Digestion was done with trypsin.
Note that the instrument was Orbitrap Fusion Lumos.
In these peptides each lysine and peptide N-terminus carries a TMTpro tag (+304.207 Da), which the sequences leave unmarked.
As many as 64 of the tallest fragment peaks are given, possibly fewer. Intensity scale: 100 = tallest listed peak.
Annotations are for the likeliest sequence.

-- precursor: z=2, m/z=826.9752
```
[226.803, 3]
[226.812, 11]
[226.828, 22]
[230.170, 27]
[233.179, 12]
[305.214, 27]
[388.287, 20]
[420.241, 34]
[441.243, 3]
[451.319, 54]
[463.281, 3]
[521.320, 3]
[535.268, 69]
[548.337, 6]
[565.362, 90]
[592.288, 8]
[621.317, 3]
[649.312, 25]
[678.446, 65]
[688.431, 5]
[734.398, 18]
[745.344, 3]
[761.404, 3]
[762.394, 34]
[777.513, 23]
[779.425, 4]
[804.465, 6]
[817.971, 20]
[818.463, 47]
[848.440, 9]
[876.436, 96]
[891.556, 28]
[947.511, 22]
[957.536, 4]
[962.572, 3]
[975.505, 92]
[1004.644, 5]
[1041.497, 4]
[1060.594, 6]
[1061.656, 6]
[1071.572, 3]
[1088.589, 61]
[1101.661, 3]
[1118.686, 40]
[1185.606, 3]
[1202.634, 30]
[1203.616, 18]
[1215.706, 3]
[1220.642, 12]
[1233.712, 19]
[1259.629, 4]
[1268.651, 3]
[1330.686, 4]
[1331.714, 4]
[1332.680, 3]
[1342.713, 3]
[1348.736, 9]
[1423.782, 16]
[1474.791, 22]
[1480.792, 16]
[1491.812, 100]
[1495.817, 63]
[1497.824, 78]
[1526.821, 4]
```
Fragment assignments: y1+ = 451.319, y2+ = 565.362, y3+ = 678.446, y4+ = 777.513, y5+ = 891.556, y6+ = 1004.644, y7+ = 1061.656, y8+ = 1118.686, y9+ = 1233.712, b1+ = 420.241, b2+ = 535.268, b3+ = 592.288, b4+ = 649.312, b5+ = 762.394, b6+ = 876.436, b7+ = 975.505, b8+ = 1088.589, b9+ = 1202.634, y2-NH3+ = 548.337, y8-NH3+ = 1101.661, y9-H2O+ = 1215.706, b8-NH3+ = 1071.572, b9-NH3+ = 1185.606, a4+ = 621.317, a5+ = 734.398, a6+ = 848.440, a7+ = 947.511, a8+ = 1060.594, precursor-H2O++ = 817.971, precursor-NH3++ = 818.463, NVIN internal = 441.243, cleaved tag = 305.214
Sequence: DDGGLNVINK
Confidence: 0.80
Close rivals: DDGGLNVLNK (0.20)
Mass alone cannot separate the I and L versions.
Neutral mass: 1651.936 Da